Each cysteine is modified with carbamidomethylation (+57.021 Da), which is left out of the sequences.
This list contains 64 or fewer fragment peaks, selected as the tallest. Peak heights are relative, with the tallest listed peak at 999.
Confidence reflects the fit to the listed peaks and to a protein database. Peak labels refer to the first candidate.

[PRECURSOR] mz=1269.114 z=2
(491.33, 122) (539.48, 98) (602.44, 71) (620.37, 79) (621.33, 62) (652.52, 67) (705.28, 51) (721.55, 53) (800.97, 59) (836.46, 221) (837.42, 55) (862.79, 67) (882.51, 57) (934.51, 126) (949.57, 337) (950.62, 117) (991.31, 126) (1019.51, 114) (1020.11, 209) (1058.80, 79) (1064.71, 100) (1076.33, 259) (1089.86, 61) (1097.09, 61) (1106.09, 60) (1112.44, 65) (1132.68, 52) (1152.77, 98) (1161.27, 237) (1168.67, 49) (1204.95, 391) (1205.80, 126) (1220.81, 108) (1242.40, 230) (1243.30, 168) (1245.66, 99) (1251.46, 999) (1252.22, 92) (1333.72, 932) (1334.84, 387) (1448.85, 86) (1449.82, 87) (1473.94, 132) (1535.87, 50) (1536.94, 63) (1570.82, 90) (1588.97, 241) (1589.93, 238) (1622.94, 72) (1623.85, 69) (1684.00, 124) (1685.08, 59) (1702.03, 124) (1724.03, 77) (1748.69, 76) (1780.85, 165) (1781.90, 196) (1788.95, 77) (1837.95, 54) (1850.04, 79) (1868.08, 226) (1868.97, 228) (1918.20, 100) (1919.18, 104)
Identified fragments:
- y5, 491.33
- y6 +E, 620.37
- y8 +SE, 836.46
- y9 +L, 949.57
- y10 +D, 1064.71
- y11 +R, 1220.81
- y12 +L, 1333.72
- y13 +D, 1448.85
- y14 +S, 1535.87
- y15 +S, 1622.94
- y16 +T, 1724.03
- y16²⁺, 862.79
- y17 +G, 1780.85
- y18 +S, 1868.08
- y18²⁺, 934.51
- y19²⁺ +L, 991.31
- y20²⁺ +G, 1019.51
- y21²⁺ +L, 1076.33
- y22²⁺ +L, 1132.68
- y23²⁺ +G, 1161.27
- y24²⁺ +S, 1204.95
- b12, 1089.86
- b15 +DLR, 1473.94
- b16 +D, 1588.97
- b17 +L, 1702.03
- b18 +S, 1788.95
- b19 +E, 1918.20
- y6-H2O, 602.44
- y18-H2O, 1850.04
- b6-H2O, 539.48
- b7-H2O, 652.52
- b16-H2O, 1570.82
- b17-H2O, 1684.00
- y8+i, 837.42
- y9+i, 950.62
- y12+i, 1334.84
- y13+i, 1449.82
- b16+i, 1589.93
- y15+i, 1623.85
- y17+i, 1781.90
- y18+i, 1868.97
- b19+i, 1919.18
Peptide matches:
  ESGLLGLSGTSSDLRDLSEEAESGK: 99%
Modified residues: none
Calculated mass: 2536.2140 Da
Bond coverage: 20 of 24
Source protein: Acetate kinase (ackA, A6QHP5)
Protein positions: 270-294

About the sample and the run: Species: Staphylococcus aureus subsp. aureus str. Newman. Experimental condition: strain: Newman; material: cells; medium: chemically defined medium without methionine; treatment: methionine addition after methionine deprivation; dose: 10 mM methionine. Digestion was done with trypsin. Fragment m/z values are accurate only to about 0.5.